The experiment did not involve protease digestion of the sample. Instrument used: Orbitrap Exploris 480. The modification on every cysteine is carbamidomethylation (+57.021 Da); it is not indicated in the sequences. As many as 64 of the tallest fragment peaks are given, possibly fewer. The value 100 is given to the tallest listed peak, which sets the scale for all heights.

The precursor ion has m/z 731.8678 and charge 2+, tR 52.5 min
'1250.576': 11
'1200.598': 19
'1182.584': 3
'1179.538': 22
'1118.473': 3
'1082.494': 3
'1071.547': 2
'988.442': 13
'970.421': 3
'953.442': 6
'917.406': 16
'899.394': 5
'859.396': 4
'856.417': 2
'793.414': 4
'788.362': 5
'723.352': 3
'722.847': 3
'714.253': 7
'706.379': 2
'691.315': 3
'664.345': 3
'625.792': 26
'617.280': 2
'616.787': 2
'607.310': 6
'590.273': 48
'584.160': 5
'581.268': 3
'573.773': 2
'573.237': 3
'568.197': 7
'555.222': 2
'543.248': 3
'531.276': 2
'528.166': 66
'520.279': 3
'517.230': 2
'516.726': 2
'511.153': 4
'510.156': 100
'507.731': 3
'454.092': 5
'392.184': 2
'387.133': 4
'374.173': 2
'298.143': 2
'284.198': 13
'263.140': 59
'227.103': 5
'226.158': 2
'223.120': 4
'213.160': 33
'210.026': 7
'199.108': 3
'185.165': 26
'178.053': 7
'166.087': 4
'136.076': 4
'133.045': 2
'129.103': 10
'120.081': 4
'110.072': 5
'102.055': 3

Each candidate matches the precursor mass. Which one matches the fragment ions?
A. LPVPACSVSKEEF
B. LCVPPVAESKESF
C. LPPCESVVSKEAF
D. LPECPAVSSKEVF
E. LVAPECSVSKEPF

LVAPECSVSKEPF, option E. Series b and y, matched ions: 2 for A, 1 for B, 1 for C, 1 for D and 17 for E.

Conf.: secure, 99%
Peak annotations:
102.055 → imm. E
120.081 → imm. F
133.045 → imm. C(cam)
166.087 → y1+
185.165 → a2+
199.108 → int PE-CO
213.160 → b2+
227.103 → int PE
263.140 → y2+
284.198 → b3+
374.173 → y3-H2O+
387.133 → int PEC
392.184 → y3+
520.279 → y4+
573.237 → int PECSV
581.268 → y10-H2O++
590.273 → y10++
607.310 → y5+
616.787 → y11-H2O++
617.280 → y11-NH3++
625.792 → y11++
706.379 → y6+
723.352 → precursor-NH3++
793.414 → y7+
953.442 → y8+
1071.547 → b10+
1082.494 → y9+
1179.538 → y10+
1182.584 → b11-H2O+
1200.598 → b11+
1250.576 → y11+